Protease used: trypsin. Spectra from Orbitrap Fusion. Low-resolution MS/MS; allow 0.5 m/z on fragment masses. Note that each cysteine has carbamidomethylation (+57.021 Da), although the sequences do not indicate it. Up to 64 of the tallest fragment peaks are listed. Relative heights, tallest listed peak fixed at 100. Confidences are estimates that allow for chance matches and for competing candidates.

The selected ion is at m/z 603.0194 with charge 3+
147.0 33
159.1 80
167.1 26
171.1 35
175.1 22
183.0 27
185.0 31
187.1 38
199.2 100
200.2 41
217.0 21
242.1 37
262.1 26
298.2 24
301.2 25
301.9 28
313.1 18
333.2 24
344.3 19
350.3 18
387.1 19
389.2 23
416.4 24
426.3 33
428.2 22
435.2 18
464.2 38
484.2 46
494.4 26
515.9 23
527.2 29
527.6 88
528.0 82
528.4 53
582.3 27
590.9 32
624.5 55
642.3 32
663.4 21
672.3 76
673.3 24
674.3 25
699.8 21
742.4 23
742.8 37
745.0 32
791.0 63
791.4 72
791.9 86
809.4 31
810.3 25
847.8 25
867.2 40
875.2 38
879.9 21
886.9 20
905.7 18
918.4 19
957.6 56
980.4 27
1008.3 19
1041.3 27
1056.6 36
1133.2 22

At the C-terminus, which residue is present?
Arginine (R)

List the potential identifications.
{"LIPSLQVVEGVASPNKR": "confident"}

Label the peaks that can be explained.
199.2 = a2, 528.0 = y15^3+, 672.3 = y6, 791.4 = y15^2+, 957.6 = y9, 742.8 = y14^2+, 1056.6 = y10, 642.3 = y12^2+, 301.2 = y5^2+, 847.8 = y16^2+, 673.3 = y6 isotope, 175.1 = y1

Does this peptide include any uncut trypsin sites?
The peptide has 1, after K16.

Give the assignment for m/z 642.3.
The ion at m/z 642.3 is y12^2+, corresponding to the last 12 residues (QVVEGVASPNKR), charge 2+.

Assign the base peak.
Peak at m/z 199.2, assigned a2: the first 2 residues (LI), charge 1+, minus CO.

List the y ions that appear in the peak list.
y1, y5, y6, y9, y10, y12, y14, y15 and y16.